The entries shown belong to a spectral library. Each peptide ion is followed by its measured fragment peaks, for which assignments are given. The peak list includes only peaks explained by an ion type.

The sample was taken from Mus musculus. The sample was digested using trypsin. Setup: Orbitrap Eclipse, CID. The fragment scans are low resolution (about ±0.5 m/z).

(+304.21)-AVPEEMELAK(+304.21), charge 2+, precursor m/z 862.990
348.19, 8% a1
376.22, 18% b1
447.41, 4% a2
451.36, 16% y1
475.37, 42% b2
522.33, 8% y2
635.29, 4% y3
701.30, 4% b4
830.58, 6% b5
895.59, 6% y5
961.42, 4% b6
1024.56, 7% y6
1090.66, 10% b7
1203.77, 9% b8
1250.67, 100% y8
1251.62, 15% y8 13C
1256.68, 3% b9-H2O
1274.63, 17% b9
1349.89, 16% y9
Assignment confidence: 99%

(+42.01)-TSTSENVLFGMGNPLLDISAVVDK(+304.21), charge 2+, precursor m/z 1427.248
451.38, 11% y1
566.36, 48% y2
665.37, 49% y3
761.27, 46% b7
764.61, 25% y4
835.54, 12% y5
874.43, 30% b8
922.55, 47% y6
923.42, 8% y6 13C
1003.49, 7% b9-H2O
1021.58, 22% b9
1035.50, 12% y7
1047.08, 4% y17++
1078.62, 25% b10
1087.64, 4% y18-H2O++
1150.75, 58% y8
1151.68, 8% y8 13C
1153.72, 10% y19++
1209.56, 44% b11
1263.77, 16% y9
1266.62, 10% b12
1355.65, 25% y23++
1380.67, 20% b13
1473.88, 80% y11
1474.72, 11% y11 13C
1573.66, 6% b15-NH3
1587.87, 23% y12
1590.66, 4% b15
1644.89, 89% y13
1645.79, 7% y13 13C
1703.74, 35% b16
1704.93, 7% b16 13C
1775.97, 14% y14
1818.72, 8% b17
1833.02, 100% y15
1931.87, 58% b18
1932.95, 6% b18 13C
1963.10, 6% y16-NH3
1980.09, 40% y16
Assignment confidence: 99%